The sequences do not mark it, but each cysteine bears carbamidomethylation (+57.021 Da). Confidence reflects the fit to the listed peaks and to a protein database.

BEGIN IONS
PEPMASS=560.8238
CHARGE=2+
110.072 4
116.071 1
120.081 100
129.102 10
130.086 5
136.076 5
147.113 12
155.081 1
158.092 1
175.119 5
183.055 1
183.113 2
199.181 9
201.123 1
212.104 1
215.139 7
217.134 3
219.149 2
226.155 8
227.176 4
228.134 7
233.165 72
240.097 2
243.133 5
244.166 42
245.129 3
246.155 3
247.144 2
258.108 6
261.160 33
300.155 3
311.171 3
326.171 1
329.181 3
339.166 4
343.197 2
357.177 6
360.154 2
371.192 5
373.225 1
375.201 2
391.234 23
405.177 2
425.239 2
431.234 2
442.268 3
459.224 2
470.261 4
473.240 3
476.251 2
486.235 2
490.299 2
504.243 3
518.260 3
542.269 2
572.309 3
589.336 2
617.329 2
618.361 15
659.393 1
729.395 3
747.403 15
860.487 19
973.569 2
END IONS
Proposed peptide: FLLEGAVFPK
Reliability: almost certain
Modified residues: none
Calculated monoisotopic mass: 1119.6328 Da
Protein: RNA helicase (LOC118275053, A0A9R0DTR4)
Organism: Spodoptera frugiperda
Order taken from the database: G5-A6
Fragment ions: 147.113 y1+; 244.166 y2+; 391.234 y3+; 490.299 y4+; 618.361 y6+; 747.403 y7+; 860.487 y8+; 973.569 y9+; 261.160 b2+; 129.102 y1-H2O+; 130.086 y1-NH3+; 226.155 y2-H2O+; 373.225 y3-H2O+; 729.395 y7-H2O+; 233.165 a2+; 199.181 LL-CO internal; 215.139 LE-CO internal; 217.134 FP-CO internal; 219.149 VF-CO internal; 227.176 LL internal; 228.134 GAV internal; 240.097 EGA-H2O internal; 243.133 LE internal; 245.129 FP internal; 247.144 VF internal; 258.108 EGA internal; 300.155 LEG internal; 357.177 EGAV internal; 371.192 LEGA internal; 375.201 GAVF internal; 120.081 immonium F

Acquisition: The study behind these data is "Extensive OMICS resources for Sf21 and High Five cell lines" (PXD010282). The study covers Spodoptera frugiperda and Trichoplusia ni. The sample: strain: Sf21; material: cells; extract: tryptic peptides, high pH reversed-phase prefractionated; method: MaxQuant Andromeda peak list, HCD FTMS. Digestion protease: trypsin. Charge deconvolution was applied to those fragments whose charge was readable.